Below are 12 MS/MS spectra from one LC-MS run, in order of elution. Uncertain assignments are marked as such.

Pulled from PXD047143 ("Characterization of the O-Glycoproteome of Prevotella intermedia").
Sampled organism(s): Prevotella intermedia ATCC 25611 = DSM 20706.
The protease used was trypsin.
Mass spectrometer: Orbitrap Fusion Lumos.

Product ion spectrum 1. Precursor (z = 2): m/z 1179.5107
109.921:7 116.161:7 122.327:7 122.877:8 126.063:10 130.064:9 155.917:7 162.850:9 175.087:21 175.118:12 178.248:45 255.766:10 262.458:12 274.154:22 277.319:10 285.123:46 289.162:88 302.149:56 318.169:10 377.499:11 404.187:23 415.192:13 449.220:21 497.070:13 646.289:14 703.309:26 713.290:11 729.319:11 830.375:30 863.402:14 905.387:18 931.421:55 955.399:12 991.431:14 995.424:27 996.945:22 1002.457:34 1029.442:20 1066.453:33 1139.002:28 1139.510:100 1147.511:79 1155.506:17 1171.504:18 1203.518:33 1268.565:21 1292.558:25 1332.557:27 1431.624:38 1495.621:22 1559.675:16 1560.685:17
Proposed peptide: VW(+15.99)FTGQQYEHATTM(+15.99)NQDNR
Conf.: likely, 75%
Not ruled out: none
Observed mass: 2357.007 Da
Assigned peaks:
ion	m/z
y(1)	175.118
a(2)	274.154
y(2)	289.162
b(2)	302.149
y(3)	404.187
int TGQQ	415.192
b(3)	449.220
y(5)	646.289
y(7)-CH4SO	830.375
b(7)	863.402
b(15)-NH3^2+	905.387
y(8)-CH4SO	931.421
y(16)^2+	955.399
y(8)	995.424
y(9)-CH4SO	1002.457
y(9)	1066.453
y(10)-CH4SO	1139.510
precursor-CH4SO^2+	1147.511
b(9)	1155.506
y(10)	1203.518
y(11)-CH4SO	1268.565
b(10)	1292.558
y(11)	1332.557
y(12)-CH4SO	1431.624
y(12)	1495.621
y(13)-CH4SO	1559.675
y(13)-CH4SO M+1	1560.685

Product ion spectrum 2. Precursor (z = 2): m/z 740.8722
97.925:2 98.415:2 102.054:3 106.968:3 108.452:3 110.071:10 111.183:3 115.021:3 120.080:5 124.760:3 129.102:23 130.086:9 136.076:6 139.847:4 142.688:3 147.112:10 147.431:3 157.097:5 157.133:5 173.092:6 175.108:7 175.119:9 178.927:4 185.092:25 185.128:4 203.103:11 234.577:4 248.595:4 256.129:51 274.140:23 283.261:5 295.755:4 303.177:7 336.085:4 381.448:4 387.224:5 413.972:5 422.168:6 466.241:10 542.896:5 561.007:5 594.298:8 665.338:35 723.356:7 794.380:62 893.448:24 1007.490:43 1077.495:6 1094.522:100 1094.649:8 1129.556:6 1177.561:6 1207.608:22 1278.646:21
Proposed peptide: TTALSNVEAQYQR
Conf.: near certain, 99%
Not ruled out: none
Calculated mass: 1479.7318 Da; Observed mass: 1479.730 Da; Residues the ladder does not order: none
Assigned peaks:
ion	m/z
E immonium	102.054
Y immonium	136.076
int AL-CO	157.133
int TA	173.092
a(2)	175.108
y(1)	175.119
b(2)-H2O	185.092
int AL	185.128
b(2)	203.103
b(3)-H2O	256.129
b(3)	274.140
y(2)	303.177
b(4)	387.224
y(3)	466.241
y(4)	594.298
y(5)	665.338
y(6)	794.380
y(7)	893.448
y(8)	1007.490
y(9)-NH3	1077.495
y(9)	1094.522
y(10)	1207.608
y(11)	1278.646

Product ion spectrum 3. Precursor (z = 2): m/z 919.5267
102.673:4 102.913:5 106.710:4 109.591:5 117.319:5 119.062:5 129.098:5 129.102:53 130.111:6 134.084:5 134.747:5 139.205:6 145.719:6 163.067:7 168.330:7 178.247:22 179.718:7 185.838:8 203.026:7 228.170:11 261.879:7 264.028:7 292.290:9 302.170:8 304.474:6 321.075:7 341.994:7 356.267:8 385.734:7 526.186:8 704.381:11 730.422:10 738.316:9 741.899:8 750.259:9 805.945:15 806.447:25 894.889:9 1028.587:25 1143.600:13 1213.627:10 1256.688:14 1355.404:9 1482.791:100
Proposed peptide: VKKPELDANIVGTNIAR
Conf.: very likely, 90%
Not ruled out: none
Calculated mass: 1837.0421 Da; Observed mass: 1837.039 Da; Residues the ladder does not order: V1-K2, P4-E5, A8-I10, V11-R17
Assigned peaks:
ion	m/z
b(2)	228.170
b(3)	356.267
y(7)	730.422
y(14)^2+	741.899
y(15)^2+	805.945
y(15)^2+ M+1	806.447
y(10)	1028.587
y(11)	1143.600
y(12)	1256.688
y(14)	1482.791

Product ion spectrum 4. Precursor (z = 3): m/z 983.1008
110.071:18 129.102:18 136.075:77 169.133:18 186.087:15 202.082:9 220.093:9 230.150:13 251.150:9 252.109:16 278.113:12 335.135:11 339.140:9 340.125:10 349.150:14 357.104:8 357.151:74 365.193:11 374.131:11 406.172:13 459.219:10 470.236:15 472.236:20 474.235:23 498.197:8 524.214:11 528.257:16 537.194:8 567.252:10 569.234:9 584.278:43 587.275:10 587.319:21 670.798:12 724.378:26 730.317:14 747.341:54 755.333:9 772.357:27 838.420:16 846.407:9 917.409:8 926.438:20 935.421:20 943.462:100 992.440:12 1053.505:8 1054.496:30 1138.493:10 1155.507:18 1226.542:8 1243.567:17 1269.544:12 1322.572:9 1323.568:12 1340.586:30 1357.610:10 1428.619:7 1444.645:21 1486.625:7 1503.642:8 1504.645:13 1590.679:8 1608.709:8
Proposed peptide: TKNDGAGQYGYNAYSNGDQPVYNIHNS
Conf.: near certain, 99%
Not ruled out: none
Calculated mass: 2946.2805 Da; Observed mass: 2946.281 Da; Residues the ladder does not order: T1-K2, N3-D4, G5-A6, G7-Q8, G17-Q19, N26-S27
Assigned peaks:
ion	m/z
H immonium	110.071
Y immonium	136.075
int GQ	186.087
y(2)-H2O	202.082
y(2)	220.093
b(2)	230.150
int IH	251.150
int HN	252.109
int YN	278.113
int GYN	335.135
y(3)-H2O	339.140
y(3)-NH3	340.125
int GQY	349.150
y(3)	357.151
int NIH	365.193
int SNGD	374.131
int GQYG	406.172
b(4)	459.219
y(4)	470.236
y(8)^2+	472.236
int PVYN	474.235
int YGYN	498.197
int YNIH	528.257
y(5)-NH3	567.252
y(5)	584.278
b(6)	587.275
int PVYNI	587.319
b(13)^2+	670.798
int PVYNIH	724.378
y(6)-NH3	730.317
y(6)	747.341
b(8)-NH3	755.333
b(8)	772.357
y(7)	846.407
b(9)-H2O	917.409
y(8)-NH3	926.438
b(9)	935.421
y(8)	943.462
b(10)	992.440
y(9)-H2O	1053.505
y(9)-NH3	1054.496
b(11)	1155.507
y(11)-NH3	1226.542
y(11)	1243.567
b(12)	1269.544
b(13)-H2O	1322.572
b(13)-NH3	1323.568
b(13)	1340.586
y(12)	1357.610
y(13)	1444.645
b(14)-NH3	1486.625
b(14)	1503.642
b(14) M+1	1504.645
b(15)	1590.679

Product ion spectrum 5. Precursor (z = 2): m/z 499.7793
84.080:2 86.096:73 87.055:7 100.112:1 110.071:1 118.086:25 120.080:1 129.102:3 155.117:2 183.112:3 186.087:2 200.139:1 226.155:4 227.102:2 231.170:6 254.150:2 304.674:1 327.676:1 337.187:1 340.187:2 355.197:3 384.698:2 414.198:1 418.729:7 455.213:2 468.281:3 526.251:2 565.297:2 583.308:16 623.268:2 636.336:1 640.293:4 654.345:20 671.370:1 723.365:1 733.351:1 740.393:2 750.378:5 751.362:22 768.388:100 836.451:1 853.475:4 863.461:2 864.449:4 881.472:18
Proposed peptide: KPELDANIV
Conf.: near certain, 99%
Not ruled out: none
Calculated mass: 997.5444 Da; Observed mass: 997.544 Da; Residues the ladder does not order: K1-P2
Assigned peaks:
ion	m/z
K-NH3 immonium	84.080
L/I immonium	86.096
N immonium	87.055
y(1)	118.086
int AN	186.087
b(2)	226.155
int PE	227.102
y(2)	231.170
b(6)^2+	327.676
b(3)-H2O	337.187
int PEL	340.187
b(3)	355.197
b(7)^2+	384.698
int LDAN	414.198
int PELD	455.213
b(4)	468.281
int PELDA	526.251
b(5)-H2O	565.297
b(5)	583.308
b(6)-H2O	636.336
int PELDAN	640.293
b(6)	654.345
a(7)	740.393
b(7)-H2O	750.378
b(7)-NH3	751.362
b(7)	768.388
a(8)	853.475
b(8)-H2O	863.461
b(8)-NH3	864.449
b(8)	881.472

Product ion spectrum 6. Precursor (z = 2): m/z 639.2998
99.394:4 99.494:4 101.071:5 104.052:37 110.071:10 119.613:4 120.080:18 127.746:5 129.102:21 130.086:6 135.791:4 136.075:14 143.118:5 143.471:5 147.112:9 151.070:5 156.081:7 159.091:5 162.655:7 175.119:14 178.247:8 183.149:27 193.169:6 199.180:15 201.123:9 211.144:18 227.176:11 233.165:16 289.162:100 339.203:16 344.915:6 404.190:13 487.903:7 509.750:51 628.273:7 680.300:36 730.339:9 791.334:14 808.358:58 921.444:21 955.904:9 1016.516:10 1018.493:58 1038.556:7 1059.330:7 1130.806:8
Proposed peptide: GAMPIQFEN(+0.98)NR
Conf.: very likely, 95%
Not ruled out: none
Calculated mass: 1276.5870 Da; Observed mass: 1276.585 Da; Residues the ladder does not order: G1-M3, F7-E8
Assigned peaks:
ion	m/z
a(2)	101.071
M immonium	104.052
F immonium	120.080
y(1)	175.119
int PI-CO	183.149
int PI	211.144
y(2)	289.162
int PIQ	339.203
y(3)	404.190
y(8)^2+	509.750
y(5)	680.300
int PIQFEN(+0.98)	730.339
y(6)-NH3	791.334
y(6)	808.358
y(7)	921.444
y(8)	1018.493

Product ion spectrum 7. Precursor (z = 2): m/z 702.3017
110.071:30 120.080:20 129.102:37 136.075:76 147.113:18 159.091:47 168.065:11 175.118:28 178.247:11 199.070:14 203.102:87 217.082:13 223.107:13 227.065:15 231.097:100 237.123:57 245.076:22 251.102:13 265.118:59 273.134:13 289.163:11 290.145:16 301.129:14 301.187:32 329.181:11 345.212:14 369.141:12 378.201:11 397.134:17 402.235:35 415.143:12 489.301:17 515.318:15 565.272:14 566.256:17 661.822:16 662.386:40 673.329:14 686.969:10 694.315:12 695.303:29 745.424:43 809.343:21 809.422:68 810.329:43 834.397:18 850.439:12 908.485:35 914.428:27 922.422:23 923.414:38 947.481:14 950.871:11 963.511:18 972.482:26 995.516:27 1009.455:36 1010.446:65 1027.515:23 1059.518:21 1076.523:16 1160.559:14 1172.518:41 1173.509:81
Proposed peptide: TEYSLDEFEN(+0.98)R
Conf.: very likely, 90%
Not ruled out: none
Calculated mass: 1402.5889 Da; Observed mass: 1402.589 Da; Residues the ladder does not order: T1-E2, F8-E9
Assigned peaks:
ion	m/z
F immonium	120.080
Y immonium	136.075
y(1)	175.118
a(2)	203.102
b(2)	231.097
y(2)	290.145
y(4)	566.256
y(5)	695.303
y(6)	810.329
y(7)	923.414
y(8)	1010.446
y(9)	1173.509

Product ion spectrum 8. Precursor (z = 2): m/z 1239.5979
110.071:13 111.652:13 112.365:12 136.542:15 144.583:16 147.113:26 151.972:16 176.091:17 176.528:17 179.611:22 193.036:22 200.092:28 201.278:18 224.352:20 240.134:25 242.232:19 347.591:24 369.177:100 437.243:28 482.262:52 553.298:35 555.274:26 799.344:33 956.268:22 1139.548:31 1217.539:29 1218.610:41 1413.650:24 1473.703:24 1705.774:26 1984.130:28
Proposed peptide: (+26.02)-VNEIAYDVDTNPHAYYIQQAK
Conf.: toss-up, 40%
Not ruled out: none
Observed mass: 2477.181 Da
Assigned peaks:
ion	m/z
H immonium	110.071
y(1)	147.113
b(2)	240.134
b(3)	369.177
b(4)	482.262
b(5)	553.298

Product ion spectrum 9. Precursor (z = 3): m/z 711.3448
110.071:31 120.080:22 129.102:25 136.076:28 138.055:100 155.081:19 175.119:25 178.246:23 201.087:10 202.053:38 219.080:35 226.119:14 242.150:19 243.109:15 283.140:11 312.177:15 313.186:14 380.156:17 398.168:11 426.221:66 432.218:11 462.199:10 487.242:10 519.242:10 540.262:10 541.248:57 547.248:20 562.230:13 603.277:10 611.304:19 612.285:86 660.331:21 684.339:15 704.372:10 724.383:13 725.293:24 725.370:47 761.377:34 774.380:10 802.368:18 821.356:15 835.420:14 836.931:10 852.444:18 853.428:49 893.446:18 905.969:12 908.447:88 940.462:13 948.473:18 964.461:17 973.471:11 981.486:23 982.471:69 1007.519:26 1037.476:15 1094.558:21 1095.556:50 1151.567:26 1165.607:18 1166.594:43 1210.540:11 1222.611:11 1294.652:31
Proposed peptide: AM(+15.99)QNTYLQALEQLAN(+0.98)NHR
Conf.: very likely, 90%
Not ruled out: none
Calculated mass: 2131.0117 Da; Observed mass: 2131.013 Da; Residues the ladder does not order: A1-M2, N4-T5
Assigned peaks:
ion	m/z
H immonium	110.071
Y immonium	136.076
b(2)-CH4SO	155.081
y(1)	175.119
b(2)	219.080
int LQ	242.150
int QN	243.109
b(3)-CH4SO	283.140
y(2)	312.177
int LQA	313.186
y(3)	426.221
y(4)	541.248
b(5)	562.230
y(5)	612.285
y(12)^2+	704.372
b(6)	725.293
y(6)	725.370
b(7)-CH4SO	774.380
b(7)-NH3	821.356
y(7)	853.428
y(15)^2+	893.446
y(16)-H2O^2+	948.473
y(8)-H2O	964.461
b(9)-CH4SO	973.471
y(8)	982.471
b(9)	1037.476
y(9)	1095.556
y(10)	1166.594
y(11)	1294.652

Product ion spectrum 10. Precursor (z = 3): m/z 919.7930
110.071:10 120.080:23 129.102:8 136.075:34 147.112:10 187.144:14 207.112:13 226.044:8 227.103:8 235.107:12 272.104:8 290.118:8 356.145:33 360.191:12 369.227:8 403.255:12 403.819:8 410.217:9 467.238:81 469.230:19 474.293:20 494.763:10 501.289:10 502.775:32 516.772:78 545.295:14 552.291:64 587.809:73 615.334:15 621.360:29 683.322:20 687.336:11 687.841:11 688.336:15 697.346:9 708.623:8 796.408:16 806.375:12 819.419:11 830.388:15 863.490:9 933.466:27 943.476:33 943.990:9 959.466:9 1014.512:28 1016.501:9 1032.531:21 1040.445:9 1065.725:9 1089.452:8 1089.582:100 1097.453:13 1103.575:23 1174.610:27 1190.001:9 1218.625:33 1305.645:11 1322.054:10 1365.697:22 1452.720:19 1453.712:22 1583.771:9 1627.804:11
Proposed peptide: LIHHNGFNVAAMSFEPEEIFAE(+14.02)IK
Conf.: very likely, 90%
Not ruled out: none
Calculated mass: 2756.3632 Da; Observed mass: 2756.357 Da; Residues the ladder does not order: L1-H4, G6-F7, P16-E17, E18-I19, E22-I23
Assigned peaks:
ion	m/z
H immonium	110.071
F immonium	120.080
y(1)-H2O	129.102
y(1)	147.112
int SF-CO	207.112
int EP	227.103
int SF	235.107
int AMS-H2O	272.104
int AMS	290.118
int EPE	356.145
y(3)	403.255
b(7)^2+	410.217
b(8)^2+	467.238
int PEEI	469.230
y(4)	474.293
b(4)	501.289
b(9)^2+	516.772
y(9)^2+	545.295
b(10)^2+	552.291
b(11)^2+	587.809
b(5)	615.334
y(5)	621.360
int PEEIFA	687.336
b(13)-H2O^2+	687.841
b(13)-NH3^2+	688.336
b(7)	819.419
y(7)	863.490
b(8)	933.466
b(9)	1032.531
y(9)	1089.582
b(10)	1103.575
b(11)	1174.610
y(10)	1218.625
b(12)	1305.645
y(11)	1365.697
y(12)	1452.720
y(12) M+1	1453.712
y(13)	1583.771

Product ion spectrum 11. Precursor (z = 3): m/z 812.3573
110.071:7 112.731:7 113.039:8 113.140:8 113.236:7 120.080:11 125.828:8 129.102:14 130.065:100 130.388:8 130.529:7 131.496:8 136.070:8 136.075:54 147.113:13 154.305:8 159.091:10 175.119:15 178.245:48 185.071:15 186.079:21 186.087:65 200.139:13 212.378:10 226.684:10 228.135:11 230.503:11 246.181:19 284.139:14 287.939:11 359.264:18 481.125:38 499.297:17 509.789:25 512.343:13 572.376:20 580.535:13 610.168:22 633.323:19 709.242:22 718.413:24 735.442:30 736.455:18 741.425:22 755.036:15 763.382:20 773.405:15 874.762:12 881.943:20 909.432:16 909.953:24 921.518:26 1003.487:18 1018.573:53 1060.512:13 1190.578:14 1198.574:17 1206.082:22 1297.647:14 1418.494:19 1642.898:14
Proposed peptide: ANIEEVGAGDMYNPWYNVLVK plus an iron(III) ion in place of three protons (+52.911 Da), site not determined
Conf.: very likely, 90%
Not ruled out: none
Observed mass: 2434.050 Da
Assigned peaks:
ion	m/z
y(1)-H2O	129.102
Y immonium	136.075
y(1)	147.113
W immonium	159.091
b(2)	186.087
int VGA	228.135
y(2)	246.181
y(3)	359.264
b(4)	481.125
y(8)^2+	509.789
y(5)	572.376
b(5)	610.168
b(6)	709.242
y(6)-NH3	718.413
y(6)	735.442
y(7)	921.518
y(8)	1018.573

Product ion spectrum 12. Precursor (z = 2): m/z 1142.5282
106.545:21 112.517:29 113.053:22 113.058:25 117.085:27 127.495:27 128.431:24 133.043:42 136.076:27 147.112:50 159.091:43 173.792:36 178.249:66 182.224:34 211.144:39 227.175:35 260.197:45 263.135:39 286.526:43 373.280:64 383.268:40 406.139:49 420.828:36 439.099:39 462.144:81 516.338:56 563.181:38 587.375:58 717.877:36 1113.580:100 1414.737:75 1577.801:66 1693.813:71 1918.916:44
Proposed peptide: SGTC(+57.02)WDYSTLSYFEAE(+14.02)ILK
Conf.: very likely, 90%
Not ruled out: none
Calculated mass: 2283.0406 Da; Observed mass: 2283.042 Da; Residues the ladder does not order: S1-C4, W5-D6, S8-L10, S11-E14
Assigned peaks:
ion	m/z
C(cam) immonium	133.043
Y immonium	136.076
y(1)	147.112
W immonium	159.091
int IL	227.175
y(2)	260.197
y(3)	373.280
b(4)	406.139
int C(+57.02)WD	462.144
y(4)	516.338
y(5)	587.375
y(9)	1113.580
y(12)	1414.737
y(13)	1577.801